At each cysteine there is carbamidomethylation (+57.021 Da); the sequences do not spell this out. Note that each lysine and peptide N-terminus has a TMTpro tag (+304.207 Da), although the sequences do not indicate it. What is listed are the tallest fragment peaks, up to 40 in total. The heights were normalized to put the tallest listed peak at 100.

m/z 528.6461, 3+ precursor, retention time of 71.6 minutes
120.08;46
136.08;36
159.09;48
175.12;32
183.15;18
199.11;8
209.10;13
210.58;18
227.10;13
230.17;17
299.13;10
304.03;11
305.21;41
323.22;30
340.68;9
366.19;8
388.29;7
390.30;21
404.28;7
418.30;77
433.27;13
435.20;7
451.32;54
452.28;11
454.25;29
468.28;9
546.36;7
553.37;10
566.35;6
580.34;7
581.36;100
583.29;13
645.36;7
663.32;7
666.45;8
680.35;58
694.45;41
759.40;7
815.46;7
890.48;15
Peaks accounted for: 175.12 y1; 454.25 y4; 583.29 y5; 680.35 y6; 340.68 y6^2+; 890.48 y8; 418.30 b1; 581.36 b2; 694.45 b3; 366.19 y3-NH3; 663.32 y6-NH3; 390.30 a1; 553.37 a2; 666.45 a3; 199.11 internal PE-CO; 209.10 internal AH; 227.10 internal PE; 435.20 internal PEAH; 136.08 imm(Y); 305.21 tag ion
Plausible peptides: {"IYIPLPEAHAR": "high, 99%"}
Modifications: only the fixed ones; Formula: C68[13C]7H119N17[15N]2O18; Calculated monoisotopic mass: 1582.9156 Da; Precursor mass error: +0.5 ppm; Explained intensity: 61%; Backbone bonds with an ion: 7 of 10

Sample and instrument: The analysed material came from Rattus norvegicus. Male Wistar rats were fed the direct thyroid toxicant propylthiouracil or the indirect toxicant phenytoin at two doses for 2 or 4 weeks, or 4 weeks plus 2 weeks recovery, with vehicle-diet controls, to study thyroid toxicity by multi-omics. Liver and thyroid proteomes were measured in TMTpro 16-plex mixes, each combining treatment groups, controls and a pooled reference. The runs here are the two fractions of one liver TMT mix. Conditions of this sample: strain: Wistar (RjHan:WI), male; material: liver; fraction: 2. The digesting enzyme was trypsin. MS/MS on Q Exactive HF, fragmentation by HCD.